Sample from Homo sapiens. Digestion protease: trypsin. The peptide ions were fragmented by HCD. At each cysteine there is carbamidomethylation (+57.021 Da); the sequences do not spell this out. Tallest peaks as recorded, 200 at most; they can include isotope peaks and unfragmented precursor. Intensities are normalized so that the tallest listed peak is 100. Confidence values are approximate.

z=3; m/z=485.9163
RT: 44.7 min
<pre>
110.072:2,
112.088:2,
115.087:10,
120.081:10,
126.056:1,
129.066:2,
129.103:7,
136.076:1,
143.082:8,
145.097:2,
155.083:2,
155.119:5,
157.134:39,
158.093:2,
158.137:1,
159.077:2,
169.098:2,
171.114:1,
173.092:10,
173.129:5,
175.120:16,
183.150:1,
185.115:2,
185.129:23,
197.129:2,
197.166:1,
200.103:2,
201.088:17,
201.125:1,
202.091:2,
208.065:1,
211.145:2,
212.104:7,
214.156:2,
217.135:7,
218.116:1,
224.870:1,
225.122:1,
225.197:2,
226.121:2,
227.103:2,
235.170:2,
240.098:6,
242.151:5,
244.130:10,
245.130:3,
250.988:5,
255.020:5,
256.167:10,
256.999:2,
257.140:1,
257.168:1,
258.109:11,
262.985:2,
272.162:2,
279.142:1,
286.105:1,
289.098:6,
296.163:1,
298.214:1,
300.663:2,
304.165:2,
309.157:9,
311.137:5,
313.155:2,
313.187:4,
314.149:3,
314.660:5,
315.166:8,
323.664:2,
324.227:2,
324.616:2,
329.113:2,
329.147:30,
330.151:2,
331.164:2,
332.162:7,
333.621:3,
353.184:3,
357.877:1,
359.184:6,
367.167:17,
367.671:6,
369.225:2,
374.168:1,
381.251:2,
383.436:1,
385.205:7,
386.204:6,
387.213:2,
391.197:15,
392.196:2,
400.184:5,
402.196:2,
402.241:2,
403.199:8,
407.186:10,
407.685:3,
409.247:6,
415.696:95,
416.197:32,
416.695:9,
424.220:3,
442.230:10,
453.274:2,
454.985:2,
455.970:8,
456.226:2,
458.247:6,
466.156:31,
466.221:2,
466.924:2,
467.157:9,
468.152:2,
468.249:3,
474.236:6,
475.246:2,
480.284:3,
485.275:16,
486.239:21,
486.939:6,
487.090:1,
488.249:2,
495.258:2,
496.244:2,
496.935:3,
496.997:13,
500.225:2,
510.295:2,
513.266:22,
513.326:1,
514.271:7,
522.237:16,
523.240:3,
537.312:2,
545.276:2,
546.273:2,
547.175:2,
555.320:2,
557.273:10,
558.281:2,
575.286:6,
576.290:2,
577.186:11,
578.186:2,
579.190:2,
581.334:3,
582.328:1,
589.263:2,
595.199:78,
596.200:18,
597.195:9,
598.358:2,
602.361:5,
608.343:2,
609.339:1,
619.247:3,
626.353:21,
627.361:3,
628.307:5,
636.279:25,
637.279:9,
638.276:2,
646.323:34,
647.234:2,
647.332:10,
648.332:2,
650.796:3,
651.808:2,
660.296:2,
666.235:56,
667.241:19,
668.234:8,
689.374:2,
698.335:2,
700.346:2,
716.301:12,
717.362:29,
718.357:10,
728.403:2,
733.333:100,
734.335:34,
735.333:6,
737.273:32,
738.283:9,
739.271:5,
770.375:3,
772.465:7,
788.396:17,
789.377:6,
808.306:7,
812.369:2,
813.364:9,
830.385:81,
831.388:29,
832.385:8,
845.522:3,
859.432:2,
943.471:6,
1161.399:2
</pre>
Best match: ALAEQLPPNMSER
Confidence: 99%
Modifications: none; Calculated mass: 1454.7188 Da; Error: +5.7 ppm; Backbone bonds with an ion: 10 of 12; Protein match: Glutathione hydrolase 7 (GGT7, Q9UJ14); Residues: 275-287; Species: Homo sapiens; Neutral mass: 1454.727 Da; Stretches of unproven order: A1-L2, E4-Q5
Fragment matches: 175.120 = y1+; 304.165 = y2+; 391.197 = y3+; 522.237 = y4+; 636.279 = y5+; 733.333 = y6+; 367.167 = y6++; 830.385 = y7+; 415.696 = y7++; 943.471 = y8+; 185.129 = b2+; 256.167 = b3+; 513.266 = b5+; 626.353 = b6+; 158.093 = y1-NH3+; 374.168 = y3-NH3+; 619.247 = y5-NH3+; 716.301 = y6-NH3+; 812.369 = y7-H2O+; 813.364 = y7-NH3+; 407.186 = y7-NH3++; 495.258 = b5-H2O+; 496.244 = b5-NH3+; 608.343 = b6-H2O+; 157.134 = a2+; 485.275 = a5+; 598.358 = a6+; 173.092 = AE-CO internal; 183.150 = LP-CO internal; 201.088 = AE internal; 211.145 = LP internal; 212.104 = PN internal; 214.156 = QL-CO internal; 240.098 = EQ-H2O internal; 242.151 = QL internal; 258.109 = EQ internal; 309.157 = PPN internal; 311.137 = AEQ-H2O internal; 329.147 = AEQ internal; 442.230 = LAEQ internal; 468.249 = EQLP internal; 112.088 = immonium R-NH3; 158.137 = a2+ isotope; 202.091 = AE internal isotope; 257.168 = b3+ isotope; 330.151 = AEQ internal isotope; 367.671 = y6++ isotope; 392.196 = y3+ isotope; 407.685 = y7-NH3++ isotope; 416.197 = y7++ isotope; 416.695 = y7++ 2nd isotope; 514.271 = b5+ isotope; 523.240 = y4+ isotope; 627.361 = b6+ isotope; 637.279 = y5+ isotope; 638.276 = y5+ 2nd isotope; 734.335 = y6+ isotope; 735.333 = y6+ 2nd isotope; 831.388 = y7+ isotope; 832.385 = y7+ 2nd isotope